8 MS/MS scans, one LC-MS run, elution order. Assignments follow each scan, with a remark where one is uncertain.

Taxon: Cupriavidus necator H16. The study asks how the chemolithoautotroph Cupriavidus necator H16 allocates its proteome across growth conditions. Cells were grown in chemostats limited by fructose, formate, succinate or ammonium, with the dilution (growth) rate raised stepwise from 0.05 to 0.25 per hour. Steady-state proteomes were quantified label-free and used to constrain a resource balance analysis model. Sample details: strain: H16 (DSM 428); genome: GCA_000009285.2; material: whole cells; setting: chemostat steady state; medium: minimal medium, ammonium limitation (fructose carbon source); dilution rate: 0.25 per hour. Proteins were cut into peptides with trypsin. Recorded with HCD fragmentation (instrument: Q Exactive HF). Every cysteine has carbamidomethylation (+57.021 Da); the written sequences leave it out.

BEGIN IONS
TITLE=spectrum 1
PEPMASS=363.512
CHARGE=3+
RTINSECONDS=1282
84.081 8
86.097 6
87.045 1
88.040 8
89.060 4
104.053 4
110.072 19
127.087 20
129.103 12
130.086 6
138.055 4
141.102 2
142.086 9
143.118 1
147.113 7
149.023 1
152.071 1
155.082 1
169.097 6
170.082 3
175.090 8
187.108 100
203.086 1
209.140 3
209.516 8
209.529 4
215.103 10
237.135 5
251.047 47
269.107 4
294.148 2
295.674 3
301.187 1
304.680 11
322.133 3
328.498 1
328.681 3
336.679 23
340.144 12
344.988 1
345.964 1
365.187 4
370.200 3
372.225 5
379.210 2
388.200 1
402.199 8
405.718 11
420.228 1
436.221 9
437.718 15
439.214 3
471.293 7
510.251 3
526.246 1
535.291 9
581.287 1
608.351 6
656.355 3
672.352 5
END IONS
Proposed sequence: DVAMHVAAM(ox)K [0.99]
Formula: C45H77N13O14S2; Theoretical neutral mass: 1087.5154 Da; Bond coverage: 8 of 9; Residues whose order the peaks leave open: D1-V2
Assigned peaks: 147.113 = y1; 294.148 = y2; 365.187 = y3; 436.221 = y4; 535.291 = y5; 672.352 = y6; 336.679 = y6²⁺; 402.199 = y7²⁺; 437.718 = y8²⁺; 215.103 = b2; 129.103 = y1-H2O; 130.086 = y1-NH3; 301.187 = y3-CH4SO; 372.225 = y4-CH4SO; 471.293 = y5-CH4SO; 608.351 = y6-CH4SO; 304.680 = y6-CH4SO²⁺; 370.200 = y7-CH4SO²⁺; 405.718 = y8-CH4SO²⁺; 88.040 = a1; 187.108 = a2; 175.090 = internal AM-CO; 203.086 = internal AM; 209.140 = internal HV-CO; 237.135 = internal HV; 269.107 = internal MH; 340.144 = internal AMH; 379.210 = internal HVAA; 439.214 = internal VAMH; 84.081 = imm K-NH3; 104.053 = imm M; 110.072 = imm H

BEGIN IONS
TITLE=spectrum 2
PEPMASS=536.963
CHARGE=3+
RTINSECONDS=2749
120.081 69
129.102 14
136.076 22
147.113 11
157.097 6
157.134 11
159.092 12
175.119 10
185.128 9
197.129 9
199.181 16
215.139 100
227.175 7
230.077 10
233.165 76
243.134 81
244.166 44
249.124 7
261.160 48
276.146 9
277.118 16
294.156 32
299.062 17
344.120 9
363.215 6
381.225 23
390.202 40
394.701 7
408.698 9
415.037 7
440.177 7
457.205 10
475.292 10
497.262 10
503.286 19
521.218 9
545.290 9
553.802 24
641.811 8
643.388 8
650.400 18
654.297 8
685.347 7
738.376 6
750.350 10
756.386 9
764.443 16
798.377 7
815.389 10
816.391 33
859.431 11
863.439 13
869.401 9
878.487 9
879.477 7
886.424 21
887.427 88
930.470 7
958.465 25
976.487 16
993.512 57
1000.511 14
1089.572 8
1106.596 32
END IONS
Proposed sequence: LEFIINN(deam)NIGVHPK [0.50]; or LEFIIN(deam)NNIGVHPK [0.45]
The fragments leave the site open.
Assigned peaks under the best match: 147.113 = y1; 244.166 = y2; 381.225 = y3; 650.400 = y6; 764.443 = y7; 879.477 = y8; 993.512 = y9; 497.262 = y9²⁺; 1106.596 = y10; 553.802 = y10²⁺; 243.134 = b2; 390.202 = b3; 503.286 = b4; 129.102 = y1-H2O; 363.215 = y3-H2O; 976.487 = y9-NH3; 1089.572 = y10-NH3; 545.290 = y10-NH3²⁺; 215.139 = a2; 475.292 = a4; 157.097 = internal GV; 199.181 = internal II-CO; 227.175 = internal II; 230.077 = internal NN(deam); 233.165 = internal FI-CO; 249.124 = internal EF-CO; 261.160 = internal FI; 277.118 = internal EF; 294.156 = internal GVH; 344.120 = internal NN(deam)N; 457.205 = internal INN(deam)N; 120.081 = imm F

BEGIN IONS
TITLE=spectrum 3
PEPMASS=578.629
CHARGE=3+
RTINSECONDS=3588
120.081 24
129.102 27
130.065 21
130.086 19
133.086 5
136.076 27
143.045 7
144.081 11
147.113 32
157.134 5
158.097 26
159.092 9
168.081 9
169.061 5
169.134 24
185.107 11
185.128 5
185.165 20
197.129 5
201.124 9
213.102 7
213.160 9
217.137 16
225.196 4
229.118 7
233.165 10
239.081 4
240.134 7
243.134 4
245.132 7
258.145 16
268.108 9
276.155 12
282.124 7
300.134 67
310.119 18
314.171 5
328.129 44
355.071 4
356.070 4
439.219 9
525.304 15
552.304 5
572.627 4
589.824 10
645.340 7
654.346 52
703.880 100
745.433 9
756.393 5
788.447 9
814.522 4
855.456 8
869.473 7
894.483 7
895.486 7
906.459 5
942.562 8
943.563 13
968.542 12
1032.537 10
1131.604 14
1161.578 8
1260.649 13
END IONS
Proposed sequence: (+26)-DWVEELRVELYEK [0.80]
Assigned peaks: 147.113 = y1; 276.155 = y2; 439.219 = y3; 552.304 = y4; 525.304 = y8²⁺; 589.824 = y9²⁺; 654.346 = y10²⁺; 703.880 = y11²⁺; 328.129 = b2; 129.102 = y1-H2O; 130.086 = y1-NH3; 258.145 = y2-H2O; 645.340 = y10-H2O²⁺; 310.119 = b2-H2O; 300.134 = a2; 572.627 = precursor-H2O³⁺; 201.124 = internal VE-CO; 229.118 = internal VE; 243.134 = internal EL; 136.076 = imm Y; 159.092 = imm W

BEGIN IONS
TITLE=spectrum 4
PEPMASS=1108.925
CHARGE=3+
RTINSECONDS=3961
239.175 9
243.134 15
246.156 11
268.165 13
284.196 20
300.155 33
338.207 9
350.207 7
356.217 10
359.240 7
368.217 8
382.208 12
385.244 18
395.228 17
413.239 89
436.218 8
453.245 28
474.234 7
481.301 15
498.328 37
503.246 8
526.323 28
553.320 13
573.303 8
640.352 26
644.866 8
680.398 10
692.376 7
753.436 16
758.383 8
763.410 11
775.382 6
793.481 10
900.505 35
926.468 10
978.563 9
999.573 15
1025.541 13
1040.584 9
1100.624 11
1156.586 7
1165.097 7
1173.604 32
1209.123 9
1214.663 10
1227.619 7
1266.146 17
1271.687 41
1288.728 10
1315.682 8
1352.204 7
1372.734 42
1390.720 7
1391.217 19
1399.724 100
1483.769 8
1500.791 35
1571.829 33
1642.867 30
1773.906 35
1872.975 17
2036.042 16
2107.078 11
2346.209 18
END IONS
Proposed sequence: LGIELPAVNAPAAAYVMAAQTGNTVFLSGHIAR at M+1 [0.99]
Formula: C149H239N41O43S; Theoretical neutral mass: 3322.7496 Da; Bond coverage: 25 of 32; Residues whose order the peaks leave open: L1-I3, P6-A7, P11-A13, G29-H30, A32-R33
Assigned peaks: 246.156 = y2; 359.240 = y3; 553.320 = y5; 640.352 = y6; 753.436 = y7; 900.505 = y8; 999.573 = y9; 1100.624 = y10; 1214.663 = y11; 1271.687 = y12; 1372.734 = y13; 1500.791 = y14; 1571.829 = y15; 1642.867 = y16; 1773.906 = y17; 1872.975 = y18; 2036.042 = y19; 2107.078 = y20; 2346.209 = y23; 1173.604 = y23²⁺; 1209.123 = y24²⁺; 1266.146 = y25²⁺; 1315.682 = y26²⁺; 1399.724 = y28²⁺; 284.196 = b3; 413.239 = b4; 526.323 = b5; 793.481 = b8; 978.563 = b10; 1288.728 = b14; 368.217 = y7-H2O²⁺; 1483.769 = y14-NH3; 1165.097 = y23-NH3²⁺; 1390.720 = y28-H2O²⁺; 1391.217 = y28-NH3²⁺; 395.228 = b4-H2O; 385.244 = a4; 498.328 = a5; 243.134 = internal IE; 268.165 = internal PAV; 300.155 = internal GIE; 338.207 = internal IEL-H2O; 356.217 = internal IEL; 382.208 = internal PAVN; 453.245 = internal PAVNA; 474.234 = internal PAAAY; 573.303 = internal PAAAYV

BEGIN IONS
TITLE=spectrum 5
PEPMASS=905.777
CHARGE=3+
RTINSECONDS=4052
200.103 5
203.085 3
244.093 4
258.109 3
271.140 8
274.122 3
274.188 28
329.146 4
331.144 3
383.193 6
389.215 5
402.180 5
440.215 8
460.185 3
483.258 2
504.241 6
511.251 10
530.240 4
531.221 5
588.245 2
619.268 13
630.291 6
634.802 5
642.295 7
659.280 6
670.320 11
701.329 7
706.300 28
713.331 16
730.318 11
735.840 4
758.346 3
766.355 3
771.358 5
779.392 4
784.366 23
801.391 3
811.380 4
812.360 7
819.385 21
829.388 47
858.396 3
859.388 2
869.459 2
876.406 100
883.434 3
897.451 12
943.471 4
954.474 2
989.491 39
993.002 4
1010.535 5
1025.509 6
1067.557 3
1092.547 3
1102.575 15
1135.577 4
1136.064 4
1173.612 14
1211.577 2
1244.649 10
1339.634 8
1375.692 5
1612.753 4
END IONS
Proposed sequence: AQAMQEAVPVGEGAMAAILGLSDDDVR at M+1 [0.99]
Formula: C113H188N32O41S2; Theoretical neutral mass: 2713.3051 Da; Bond coverage: 21 of 26; Residues whose order the peaks leave open: A1-Q2, P9-V10, G11-E12, G13-A14, V26-R27
Assigned peaks: 274.188 = y2; 389.215 = y3; 504.241 = y4; 619.268 = y5; 706.300 = y6; 819.385 = y7; 876.406 = y8; 989.491 = y9; 1102.575 = y10; 1173.612 = y11; 1244.649 = y12; 1375.692 = y13; 943.471 = y19²⁺; 993.002 = y20²⁺; 200.103 = b2; 271.140 = b3; 402.180 = b4; 530.240 = b5; 659.280 = b6; 730.318 = b7; 829.388 = b8; 1025.509 = b10; 1211.577 = b12; 1339.634 = b14; 1612.753 = b17; 858.396 = y8-H2O; 811.380 = b8-H2O; 812.360 = b8-NH3; 801.391 = a8; 203.085 = internal AM; 244.093 = internal GEG; 258.109 = internal QE; 274.122 = internal AMA; 329.146 = internal QEA; 331.144 = internal QAM; 383.193 = internal PVGE; 440.215 = internal PVGEG; 460.185 = internal AMQE; 511.251 = internal PVGEGA

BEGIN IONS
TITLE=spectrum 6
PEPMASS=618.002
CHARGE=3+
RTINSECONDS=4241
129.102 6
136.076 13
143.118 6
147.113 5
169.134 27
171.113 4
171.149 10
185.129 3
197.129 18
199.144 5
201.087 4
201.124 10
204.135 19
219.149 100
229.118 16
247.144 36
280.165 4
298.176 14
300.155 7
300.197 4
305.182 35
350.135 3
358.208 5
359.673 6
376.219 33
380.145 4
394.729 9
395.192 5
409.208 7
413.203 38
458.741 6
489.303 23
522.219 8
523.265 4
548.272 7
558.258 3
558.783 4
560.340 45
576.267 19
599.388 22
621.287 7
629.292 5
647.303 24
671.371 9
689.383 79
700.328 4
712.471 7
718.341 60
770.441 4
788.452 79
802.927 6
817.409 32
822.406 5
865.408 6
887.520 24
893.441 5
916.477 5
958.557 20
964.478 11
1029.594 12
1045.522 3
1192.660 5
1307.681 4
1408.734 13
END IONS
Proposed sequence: FVPVTDYAAVVEALATGK at M+1 [0.99]
Formula: C86H135N19O26; Theoretical neutral mass: 1849.9826 Da; Bond coverage: 15 of 17; Residues whose order the peaks leave open: F1-V2, P3-V4
Assigned peaks: 147.113 = y1; 204.135 = y2; 305.182 = y3; 376.219 = y4; 489.303 = y5; 560.340 = y6; 689.383 = y7; 788.452 = y8; 394.729 = y8²⁺; 887.520 = y9; 958.557 = y10; 1029.594 = y11; 1192.660 = y12; 1307.681 = y13; 1408.734 = y14; 802.927 = y16²⁺; 247.144 = b2; 822.406 = b7; 893.441 = b8; 964.478 = b9; 129.102 = y1-H2O; 358.208 = y4-H2O; 671.371 = y7-H2O; 770.441 = y8-H2O; 219.149 = a2; 143.118 = internal AV-CO; 169.134 = internal VP-CO; 171.113 = internal AV; 171.149 = internal VV-CO; 185.129 = internal AL; 197.129 = internal VP; 199.144 = internal VV; 201.087 = internal EA; 201.124 = internal VT; 229.118 = internal VE; 280.165 = internal PVT-H2O; 298.176 = internal PVT; 300.155 = internal VEA; 350.135 = internal DYA; 380.145 = internal TDY; 413.203 = internal PVTD; 576.267 = internal PVTDY; 647.303 = internal PVTDYA; 136.076 = imm Y

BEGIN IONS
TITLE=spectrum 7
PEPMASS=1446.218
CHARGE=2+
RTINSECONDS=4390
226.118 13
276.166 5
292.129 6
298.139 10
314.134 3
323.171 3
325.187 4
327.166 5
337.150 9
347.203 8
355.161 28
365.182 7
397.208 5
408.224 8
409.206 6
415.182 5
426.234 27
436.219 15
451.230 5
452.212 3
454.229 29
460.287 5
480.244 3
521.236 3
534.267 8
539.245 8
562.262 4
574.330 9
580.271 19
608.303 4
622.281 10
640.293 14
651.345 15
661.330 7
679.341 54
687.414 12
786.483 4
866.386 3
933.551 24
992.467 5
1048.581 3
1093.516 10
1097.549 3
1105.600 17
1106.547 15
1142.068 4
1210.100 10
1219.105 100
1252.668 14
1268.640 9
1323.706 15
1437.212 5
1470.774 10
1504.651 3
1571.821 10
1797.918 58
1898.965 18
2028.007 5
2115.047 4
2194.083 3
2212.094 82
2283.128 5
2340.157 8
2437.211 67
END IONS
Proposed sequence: GPAEVPGAPSETPETFAFGDFVLNLATR at M+1 [0.99]
Formula: C131H196N32O42; Theoretical neutral mass: 2889.4185 Da; Bond coverage: 23 of 27; Residues whose order the peaks leave open: G1-A3, P13-E14, T27-R28
Assigned peaks: 276.166 = y2; 347.203 = y3; 460.287 = y4; 574.330 = y5; 687.414 = y6; 786.483 = y7; 933.551 = y8; 1048.581 = y9; 1105.600 = y10; 1252.668 = y11; 1323.706 = y12; 1470.774 = y13; 1571.821 = y14; 1797.918 = y16; 1898.965 = y17; 2028.007 = y18; 2115.047 = y19; 2212.094 = y20; 1106.547 = y20²⁺; 2283.128 = y21; 1142.068 = y21²⁺; 2340.157 = y22; 2437.211 = y23; 1219.105 = y23²⁺; 1268.640 = y24²⁺; 226.118 = b3; 355.161 = b4; 454.229 = b5; 608.303 = b7; 679.341 = b8; 992.467 = b11; 1093.516 = b12; 2194.083 = y20-H2O; 1097.549 = y20-H2O²⁺; 1210.100 = y23-H2O²⁺; 337.150 = b4-H2O; 436.219 = b5-H2O; 661.330 = b8-H2O; 327.166 = a4; 426.234 = a5; 651.345 = a8; 1437.212 = precursor-NH3²⁺; 298.139 = internal PAE; 314.134 = internal PSE; 323.171 = internal PGAP; 325.187 = internal VPGA; 397.208 = internal PAEV; 415.182 = internal PSET; 539.245 = internal PGAPSE

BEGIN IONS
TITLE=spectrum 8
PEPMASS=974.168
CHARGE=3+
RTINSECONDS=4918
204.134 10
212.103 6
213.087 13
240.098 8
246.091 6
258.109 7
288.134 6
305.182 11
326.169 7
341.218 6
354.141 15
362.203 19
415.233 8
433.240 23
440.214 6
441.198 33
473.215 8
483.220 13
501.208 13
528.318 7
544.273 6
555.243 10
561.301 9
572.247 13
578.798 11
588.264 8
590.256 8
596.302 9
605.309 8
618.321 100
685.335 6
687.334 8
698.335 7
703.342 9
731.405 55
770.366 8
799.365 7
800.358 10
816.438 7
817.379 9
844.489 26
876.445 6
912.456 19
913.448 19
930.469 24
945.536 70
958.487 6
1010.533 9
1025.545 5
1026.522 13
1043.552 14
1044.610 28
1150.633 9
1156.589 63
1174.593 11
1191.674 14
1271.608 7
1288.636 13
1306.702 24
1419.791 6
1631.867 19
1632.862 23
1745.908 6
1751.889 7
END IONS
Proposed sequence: EQNFALNLLMNPDIDFVTLLGQAGTGK at M+1 [0.99]
Formula: C130H207N33O41S; Theoretical neutral mass: 2918.4848 Da; Bond coverage: 21 of 26; Residues whose order the peaks leave open: E1-Q2, N3-A5, P12-D13, G26-K27
Assigned peaks: 204.134 = y2; 305.182 = y3; 362.203 = y4; 433.240 = y5; 561.301 = y6; 618.321 = y7; 731.405 = y8; 844.489 = y9; 945.536 = y10; 1044.610 = y11; 1191.674 = y12; 1306.702 = y13; 1419.791 = y14; 1631.867 = y16; 816.438 = y16²⁺; 1745.908 = y17; 258.109 = b2; 590.256 = b5; 703.342 = b6; 817.379 = b7; 930.469 = b8; 1043.552 = b9; 1174.593 = b10; 1288.636 = b11; 415.233 = y5-H2O; 544.273 = y6-NH3; 240.098 = b2-H2O; 354.141 = b3-H2O; 501.208 = b4-H2O; 572.247 = b5-H2O; 685.335 = b6-H2O; 800.358 = b7-NH3; 912.456 = b8-H2O; 913.448 = b8-NH3; 1025.545 = b9-H2O; 1026.522 = b9-NH3; 1156.589 = b10-H2O; 1271.608 = b11-NH3; 212.103 = internal NP; 213.087 = internal PD; 246.091 = internal MN; 326.169 = internal PDI; 341.218 = internal LNL; 440.214 = internal NPDI; 441.198 = internal PDID; 588.264 = internal PDIDF; 687.334 = internal PDIDFV; 1632.862 = y16 M+1